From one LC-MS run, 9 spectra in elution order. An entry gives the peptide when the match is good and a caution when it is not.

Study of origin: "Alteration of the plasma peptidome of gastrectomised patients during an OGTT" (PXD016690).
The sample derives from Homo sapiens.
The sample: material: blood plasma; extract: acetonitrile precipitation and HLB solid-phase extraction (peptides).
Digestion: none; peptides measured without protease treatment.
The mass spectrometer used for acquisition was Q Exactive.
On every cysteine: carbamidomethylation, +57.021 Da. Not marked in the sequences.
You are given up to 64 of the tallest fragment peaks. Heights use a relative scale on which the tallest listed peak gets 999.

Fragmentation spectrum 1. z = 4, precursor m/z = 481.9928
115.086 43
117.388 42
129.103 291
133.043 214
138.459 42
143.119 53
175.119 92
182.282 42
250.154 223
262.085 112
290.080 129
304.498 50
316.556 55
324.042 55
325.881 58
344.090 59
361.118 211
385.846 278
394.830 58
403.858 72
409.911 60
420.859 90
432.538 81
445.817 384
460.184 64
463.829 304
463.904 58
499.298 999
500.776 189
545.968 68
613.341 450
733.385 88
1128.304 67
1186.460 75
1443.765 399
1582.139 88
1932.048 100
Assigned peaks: 175.119 is y1+ | 499.298 is y4+ | 250.154 is y4++ | 613.341 is y5+ | 733.385 is y13++ | 545.968 is y15+++ | 290.080 is b2+ | 361.118 is b3+ | 460.184 is b4+ | 133.043 is a1+ | 262.085 is a2+
Candidates: {"CEAVCGKPKNPANPVQR": "highly likely"}
Modifications: only the fixed ones
Mass error: +0.7 ppm
Bonds covered: 6 of 16

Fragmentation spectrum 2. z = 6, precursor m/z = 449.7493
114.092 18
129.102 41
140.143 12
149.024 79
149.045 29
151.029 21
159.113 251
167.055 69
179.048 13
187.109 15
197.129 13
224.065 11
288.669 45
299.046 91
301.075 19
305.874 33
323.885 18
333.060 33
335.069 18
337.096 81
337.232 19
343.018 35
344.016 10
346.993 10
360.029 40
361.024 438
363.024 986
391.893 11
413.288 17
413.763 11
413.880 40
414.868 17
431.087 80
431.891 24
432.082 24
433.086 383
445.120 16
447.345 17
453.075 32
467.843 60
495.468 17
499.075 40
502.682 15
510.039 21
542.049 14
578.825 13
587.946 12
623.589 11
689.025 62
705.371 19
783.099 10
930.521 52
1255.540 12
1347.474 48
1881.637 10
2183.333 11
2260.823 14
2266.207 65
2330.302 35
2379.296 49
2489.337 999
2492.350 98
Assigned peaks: 179.048 is y1+ | 288.669 is y4++ | 705.371 is y5+ | 930.521 is y7+ | 2266.207 is y18+ | 2379.296 is y19+ | 187.109 is b2+ | 2489.337 is y20-H2O+ | 159.113 is a2+ | 413.288 is int(KVGK)
Candidates: {"SVQLTEKRMDKVGKYPKELRKC": "highly likely"}
Modifications: only the fixed ones
Mass error: +0.2 ppm
Bonds covered: 7 of 21

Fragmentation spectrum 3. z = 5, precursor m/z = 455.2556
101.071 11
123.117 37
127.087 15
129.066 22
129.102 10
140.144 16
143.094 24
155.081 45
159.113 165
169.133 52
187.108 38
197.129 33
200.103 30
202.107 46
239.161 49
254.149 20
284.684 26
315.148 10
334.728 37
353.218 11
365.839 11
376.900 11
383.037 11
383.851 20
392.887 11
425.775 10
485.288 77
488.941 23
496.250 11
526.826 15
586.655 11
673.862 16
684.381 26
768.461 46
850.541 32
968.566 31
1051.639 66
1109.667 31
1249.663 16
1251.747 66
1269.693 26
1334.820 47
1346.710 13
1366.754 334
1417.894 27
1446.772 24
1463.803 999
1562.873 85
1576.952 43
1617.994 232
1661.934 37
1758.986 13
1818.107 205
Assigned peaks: 197.129 is y3++ | 1109.667 is y9+ | 1269.693 is y10+ | 1366.754 is y11+ | 1463.803 is y12+ | 1562.873 is y13+ | 1661.934 is y14+ | 1758.986 is y15+ | 187.108 is b2+ | 1446.772 is y12-NH3+ | 496.250 is b7-H2O+ | 159.113 is a2+ | 101.071 is int(GA-CO) | 127.087 is int(GP-CO) | 129.066 is int(GA) | 155.081 is int(GP) | 200.103 is int(GAA) | 254.149 is int(GPV) | 353.218 is int(GPVV)
Candidates: {"SVGAAAGPVVPPCPGRIRHFKV": "highly likely"}
Modifications: only the fixed ones
Mass error: -0.3 ppm
Bonds covered: 9 of 21

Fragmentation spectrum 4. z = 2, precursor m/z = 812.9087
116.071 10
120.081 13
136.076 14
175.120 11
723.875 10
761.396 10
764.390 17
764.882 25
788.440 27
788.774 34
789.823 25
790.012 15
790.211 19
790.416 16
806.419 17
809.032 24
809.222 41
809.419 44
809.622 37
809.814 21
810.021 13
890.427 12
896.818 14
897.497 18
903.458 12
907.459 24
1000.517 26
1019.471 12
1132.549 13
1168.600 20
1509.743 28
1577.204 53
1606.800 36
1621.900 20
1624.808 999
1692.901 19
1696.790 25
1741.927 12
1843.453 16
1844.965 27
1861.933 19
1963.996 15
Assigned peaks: 116.071 is y1+ | 907.459 is y7+ | 1509.743 is b13+ | 890.427 is y7-NH3+ | 1019.471 is y8-NH3+ | 1132.549 is y9-NH3+ | 1624.808 is prec+ | 120.081 is imm(F)
Candidates: {"STSSLLEACTFRRP": "about even"}

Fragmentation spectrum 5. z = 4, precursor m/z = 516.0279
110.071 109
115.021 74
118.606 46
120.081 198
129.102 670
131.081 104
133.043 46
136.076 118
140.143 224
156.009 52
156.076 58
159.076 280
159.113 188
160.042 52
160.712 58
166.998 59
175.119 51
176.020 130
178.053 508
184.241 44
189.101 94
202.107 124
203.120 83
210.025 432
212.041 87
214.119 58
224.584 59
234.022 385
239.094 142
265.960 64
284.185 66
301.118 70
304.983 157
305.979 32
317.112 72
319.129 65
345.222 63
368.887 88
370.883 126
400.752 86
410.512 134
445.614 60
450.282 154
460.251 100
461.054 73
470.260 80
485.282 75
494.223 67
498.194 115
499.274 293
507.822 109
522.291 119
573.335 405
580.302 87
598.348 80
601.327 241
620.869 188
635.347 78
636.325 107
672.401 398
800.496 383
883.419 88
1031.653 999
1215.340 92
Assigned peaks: 175.119 is y1+ | 345.222 is y3+ | 460.251 is y4+ | 573.335 is y5+ | 672.401 is y6+ | 800.496 is y7+ | 400.752 is y7++ | 450.282 is y8++ | 620.869 is y11++ | 601.327 is y16+++ | 159.076 is b2+ | 131.081 is a2+ | 133.043 is imm(C(cam))
Candidates: {"TGTGESKCPLMVKVLDAVR": "almost certain"}
Modifications: only the fixed ones
Mass error: +3.2 ppm
Bonds covered: 10 of 18

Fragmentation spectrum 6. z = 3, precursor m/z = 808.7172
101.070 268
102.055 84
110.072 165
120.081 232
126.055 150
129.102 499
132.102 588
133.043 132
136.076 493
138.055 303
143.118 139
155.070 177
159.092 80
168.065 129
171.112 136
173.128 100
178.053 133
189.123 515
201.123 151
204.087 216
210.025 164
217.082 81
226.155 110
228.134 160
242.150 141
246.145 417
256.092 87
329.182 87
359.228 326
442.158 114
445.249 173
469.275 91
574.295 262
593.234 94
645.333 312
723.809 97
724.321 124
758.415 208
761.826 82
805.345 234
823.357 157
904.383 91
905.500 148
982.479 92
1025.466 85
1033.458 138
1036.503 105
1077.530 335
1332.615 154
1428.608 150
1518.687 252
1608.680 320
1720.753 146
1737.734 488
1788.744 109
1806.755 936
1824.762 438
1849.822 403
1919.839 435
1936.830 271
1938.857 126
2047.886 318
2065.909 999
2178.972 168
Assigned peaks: 132.102 is y1+ | 189.123 is y2+ | 246.145 is y3+ | 359.228 is y4+ | 217.082 is b2+ | 823.357 is b7+ | 723.809 is b12++ | 805.345 is b13++ | 1737.734 is b14+ | 1824.762 is b15+ | 2065.909 is b17+ | 1033.458 is b17++ | 2178.972 is b18+ | 171.112 is y2-H2O+ | 228.134 is y3-H2O+ | 1428.608 is b12-H2O+ | 1806.755 is b15-H2O+ | 904.383 is b15-NH3++ | 1919.839 is b16-H2O+ | 2047.886 is b17-H2O+ | 102.055 is a1+ | 173.128 is int(SL-CO) | 201.123 is int(SL) | 226.155 is int(PK) | 242.150 is int(LQ) | 329.182 is int(QSL) | 442.158 is int(YDY) | 101.070 is imm(Q) | 110.072 is imm(H) | 120.081 is imm(F) | 136.076 is imm(Y)
Candidates: {"ESPKEHDPFTYDYQSLQIGGL": "almost certain"}
Modifications: none
Mass error: +0.7 ppm
Bonds covered: 10 of 20

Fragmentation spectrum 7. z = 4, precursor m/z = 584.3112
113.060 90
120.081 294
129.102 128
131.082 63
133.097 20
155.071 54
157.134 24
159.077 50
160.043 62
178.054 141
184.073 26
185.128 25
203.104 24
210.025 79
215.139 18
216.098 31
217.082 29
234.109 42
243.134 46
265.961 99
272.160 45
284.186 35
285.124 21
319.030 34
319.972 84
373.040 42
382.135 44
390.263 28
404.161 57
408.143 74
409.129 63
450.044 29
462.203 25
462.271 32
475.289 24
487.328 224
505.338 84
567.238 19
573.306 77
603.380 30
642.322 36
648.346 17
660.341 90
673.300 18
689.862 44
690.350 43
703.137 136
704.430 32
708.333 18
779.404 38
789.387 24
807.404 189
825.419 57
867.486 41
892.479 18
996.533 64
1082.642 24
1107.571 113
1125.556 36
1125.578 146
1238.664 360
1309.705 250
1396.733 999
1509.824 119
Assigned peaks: 234.109 is y2+ | 475.289 is y4+ | 603.380 is y5+ | 704.430 is y6+ | 867.486 is y7+ | 996.533 is y8+ | 1125.578 is y9+ | 1238.664 is y10+ | 1309.705 is y11+ | 1396.733 is y12+ | 1509.824 is y13+ | 217.082 is b2+ | 825.419 is b7+ | 216.098 is y2-H2O+ | 1107.571 is y9-H2O+ | 689.862 is y12-H2O++ | 690.350 is y12-NH3++ | 573.306 is b5-H2O+ | 660.341 is b6-H2O+ | 807.404 is b7-H2O+ | 131.082 is int(SA-CO) | 157.134 is int(AL-CO) | 159.077 is int(SA) | 185.128 is int(AL) | 215.139 is int(LE-CO) | 243.134 is int(LE) | 272.160 is int(LSA) | 462.271 is int(SFKV) | 120.081 is imm(F)
Candidates: {"ESFKVSFLSALEEYTKKLNT": "almost certain"}
Modifications: none
Mass error: +0.1 ppm
Bonds covered: 12 of 19

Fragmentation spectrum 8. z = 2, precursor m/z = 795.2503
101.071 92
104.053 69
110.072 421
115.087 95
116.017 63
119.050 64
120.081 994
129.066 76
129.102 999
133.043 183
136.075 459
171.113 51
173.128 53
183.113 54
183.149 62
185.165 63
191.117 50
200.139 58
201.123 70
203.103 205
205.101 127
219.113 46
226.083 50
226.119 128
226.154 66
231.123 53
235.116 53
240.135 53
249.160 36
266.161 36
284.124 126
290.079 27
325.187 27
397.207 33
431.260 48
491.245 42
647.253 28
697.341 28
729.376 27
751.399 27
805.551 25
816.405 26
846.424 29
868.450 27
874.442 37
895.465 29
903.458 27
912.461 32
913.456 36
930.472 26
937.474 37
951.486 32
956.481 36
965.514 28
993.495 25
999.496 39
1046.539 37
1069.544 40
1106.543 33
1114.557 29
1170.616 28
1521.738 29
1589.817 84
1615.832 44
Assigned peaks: nothing assigned
Candidates: unknown

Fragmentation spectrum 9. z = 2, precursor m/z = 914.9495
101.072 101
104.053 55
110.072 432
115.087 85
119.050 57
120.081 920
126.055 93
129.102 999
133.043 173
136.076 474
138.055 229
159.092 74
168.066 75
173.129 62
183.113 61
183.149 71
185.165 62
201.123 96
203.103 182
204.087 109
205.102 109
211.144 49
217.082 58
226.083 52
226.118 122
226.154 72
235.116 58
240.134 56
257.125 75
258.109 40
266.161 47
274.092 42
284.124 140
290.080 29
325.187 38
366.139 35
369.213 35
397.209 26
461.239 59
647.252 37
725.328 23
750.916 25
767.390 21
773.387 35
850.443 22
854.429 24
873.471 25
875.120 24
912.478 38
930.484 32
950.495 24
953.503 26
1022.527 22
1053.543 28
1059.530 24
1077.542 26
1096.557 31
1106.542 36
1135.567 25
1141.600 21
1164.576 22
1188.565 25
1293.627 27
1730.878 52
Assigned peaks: nothing assigned
Candidates: unidentified